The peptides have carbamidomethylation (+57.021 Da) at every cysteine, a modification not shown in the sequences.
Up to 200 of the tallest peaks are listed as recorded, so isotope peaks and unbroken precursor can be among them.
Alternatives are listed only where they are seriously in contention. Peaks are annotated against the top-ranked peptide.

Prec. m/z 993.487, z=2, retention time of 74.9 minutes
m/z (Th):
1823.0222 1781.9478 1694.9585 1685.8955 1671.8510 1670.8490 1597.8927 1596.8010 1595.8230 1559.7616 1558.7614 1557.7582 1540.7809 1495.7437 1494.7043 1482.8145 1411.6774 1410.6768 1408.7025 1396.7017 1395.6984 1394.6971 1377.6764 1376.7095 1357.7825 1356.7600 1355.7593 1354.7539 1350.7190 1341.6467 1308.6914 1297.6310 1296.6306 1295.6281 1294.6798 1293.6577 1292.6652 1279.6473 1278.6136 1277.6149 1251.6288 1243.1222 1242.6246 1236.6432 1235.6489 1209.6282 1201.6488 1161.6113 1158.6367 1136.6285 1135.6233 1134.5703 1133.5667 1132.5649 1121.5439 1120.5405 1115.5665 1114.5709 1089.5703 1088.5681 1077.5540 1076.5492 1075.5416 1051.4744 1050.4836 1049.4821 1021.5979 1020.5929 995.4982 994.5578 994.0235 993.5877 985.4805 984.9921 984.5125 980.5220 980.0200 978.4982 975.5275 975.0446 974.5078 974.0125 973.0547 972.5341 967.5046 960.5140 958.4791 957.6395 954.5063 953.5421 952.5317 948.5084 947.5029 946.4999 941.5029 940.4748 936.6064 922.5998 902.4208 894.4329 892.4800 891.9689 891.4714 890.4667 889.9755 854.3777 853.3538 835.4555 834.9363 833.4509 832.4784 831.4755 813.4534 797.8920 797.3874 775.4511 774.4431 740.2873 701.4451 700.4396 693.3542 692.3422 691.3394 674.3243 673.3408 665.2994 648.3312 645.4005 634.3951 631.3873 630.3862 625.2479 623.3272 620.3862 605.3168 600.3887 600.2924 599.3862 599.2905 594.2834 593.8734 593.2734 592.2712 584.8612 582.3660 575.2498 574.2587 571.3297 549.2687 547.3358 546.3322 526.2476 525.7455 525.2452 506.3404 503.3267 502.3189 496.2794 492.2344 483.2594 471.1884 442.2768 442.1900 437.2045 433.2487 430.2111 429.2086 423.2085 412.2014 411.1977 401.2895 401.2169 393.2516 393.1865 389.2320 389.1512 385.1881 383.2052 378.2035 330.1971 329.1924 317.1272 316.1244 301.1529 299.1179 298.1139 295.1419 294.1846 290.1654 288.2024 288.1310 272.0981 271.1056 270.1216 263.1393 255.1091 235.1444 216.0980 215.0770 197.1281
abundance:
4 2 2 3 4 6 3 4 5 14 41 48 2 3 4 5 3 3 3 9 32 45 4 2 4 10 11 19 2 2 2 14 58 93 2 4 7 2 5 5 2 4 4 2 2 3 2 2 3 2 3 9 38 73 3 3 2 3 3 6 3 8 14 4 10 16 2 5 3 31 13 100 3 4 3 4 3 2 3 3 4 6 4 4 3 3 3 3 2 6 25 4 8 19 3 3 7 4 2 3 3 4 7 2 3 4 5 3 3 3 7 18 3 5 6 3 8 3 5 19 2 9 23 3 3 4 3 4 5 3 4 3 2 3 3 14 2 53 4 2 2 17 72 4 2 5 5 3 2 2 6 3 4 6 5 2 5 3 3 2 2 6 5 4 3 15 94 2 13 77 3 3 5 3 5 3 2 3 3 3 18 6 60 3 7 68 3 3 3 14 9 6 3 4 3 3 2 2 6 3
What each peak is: 215.08 is b2 | 216.10 is int(NT) | 235.14 is int(YV-CO) | 263.14 is int(YV) | 288.13 is a3 | 288.20 is y2 | 298.11 is b3-H2O | 299.12 is b3-H2O 13C | 316.12 is b3 | 317.13 is b3 13C | 378.20 is int(TLY) | 401.29 is y3 | 411.20 is b4-H2O | 412.20 is b4-H2O 13C | 429.21 is b4 | 430.21 is b4 13C | 574.26 is b5-H2O | 575.25 is b5-NH3 | 592.27 is b5 | 593.27 is b5 13C | 599.39 is y5 | 600.39 is y5 13C | 691.34 is b6 | 692.34 is b6 13C | 700.44 is y6 | 701.45 is y6 13C | 831.48 is y7 | 832.48 is y7 13C | 946.50 is y8 | 947.50 is y8 13C | 948.51 is y8 13C2 | 1075.54 is y9 | 1076.55 is y9 13C | 1077.55 is y9 13C2 | 1132.56 is y10 | 1133.57 is y10 13C | 1134.57 is y10 13C2 | 1277.61 is y11-H2O | 1278.61 is y11-H2O 13C | 1295.63 is y11 | 1296.63 is y11 13C | 1297.63 is y11 13C2 | 1377.68 is y12-NH3 | 1394.70 is y12 | 1395.70 is y12 13C | 1396.70 is y12 13C2 | 1557.76 is y13 | 1558.76 is y13 13C | 1559.76 is y13 13C2 | 1670.85 is y14 | 1671.85 is y14 13C
Suggested sequence: (carb)-GNTLYVYGEDMTPTLLR
Chance of being right: 99%
Formula: C87H136N22O29S
Explained intensity: 62%
Bonds covered: 13 of 16
Protein match: Negative elongation factor E (NELFE, P18615)
Taxon: Homo sapiens

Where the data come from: Derived from Homo sapiens. Conditions of this sample: strain: BT-474; material: cultured breast cancer cells; extract: full proteome, hydrophilic strong anion exchange fractionation; fraction: 15. Cleavage enzyme: trypsin. Which fragmentation method? HCD.